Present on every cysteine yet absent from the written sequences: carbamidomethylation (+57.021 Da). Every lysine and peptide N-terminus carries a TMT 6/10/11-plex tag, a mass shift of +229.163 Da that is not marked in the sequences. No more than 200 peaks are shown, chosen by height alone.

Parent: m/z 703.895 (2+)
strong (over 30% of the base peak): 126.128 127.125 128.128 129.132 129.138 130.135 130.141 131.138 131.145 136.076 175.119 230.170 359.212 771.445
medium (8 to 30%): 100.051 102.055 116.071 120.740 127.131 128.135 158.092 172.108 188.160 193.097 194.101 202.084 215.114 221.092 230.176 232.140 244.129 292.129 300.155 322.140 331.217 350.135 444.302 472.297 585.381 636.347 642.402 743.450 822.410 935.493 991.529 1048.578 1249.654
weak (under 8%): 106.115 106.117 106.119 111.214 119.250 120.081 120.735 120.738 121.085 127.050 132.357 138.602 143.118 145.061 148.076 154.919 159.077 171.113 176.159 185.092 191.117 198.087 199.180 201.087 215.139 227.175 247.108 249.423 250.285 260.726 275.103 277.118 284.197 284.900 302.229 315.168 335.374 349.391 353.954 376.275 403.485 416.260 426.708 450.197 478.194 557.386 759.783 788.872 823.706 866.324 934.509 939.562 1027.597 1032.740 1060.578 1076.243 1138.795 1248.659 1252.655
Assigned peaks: 102.055: E immonium; 126.128: reporter ion; 127.125: reporter ion; 127.131: reporter ion; 128.128: reporter ion; 128.135: reporter ion; 129.132: reporter ion; 129.138: reporter ion; 130.135: reporter ion; 130.141: reporter ion; 131.138: reporter ion; 131.145: reporter ion; 136.076: Y immonium; 158.092: y1-NH3; 175.119: y1; 215.114: y2-NH3; 230.170: intact tag; 232.140: y2; 284.197: internal ILG; 292.129: internal YGA; 300.155: internal LGE; 331.217: a1; 350.135: internal GEY; 359.212: b1; 416.260: y4; 444.302: a2; 472.297: b2; 557.386: a3; 585.381: b3; 636.347: y6; 642.402: b4; 743.450: a5; 771.445: b5; 822.410: y8; 934.509: b6; 935.493: y9; 991.529: b7; 1048.578: y10
Peptide: EILGEYGAIGR
Probability: 99%
PTMs: only the fixed ones; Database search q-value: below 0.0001; Order not shown by the fragments: A8-I9

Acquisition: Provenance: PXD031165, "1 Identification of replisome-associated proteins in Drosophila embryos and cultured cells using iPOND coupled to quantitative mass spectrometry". The sample originates from Drosophila melanogaster. Conditions of this sample: material: whole embryos; time: 3-5 h after egg laying (post-MZT); extract: iPOND streptavidin pull-down of EdU-labelled nascent chromatin; multiplexed conditions: EdU pulse and thymidine chase replicates. Protein digestion was performed with trypsin. MS/MS fragmentation: HCD.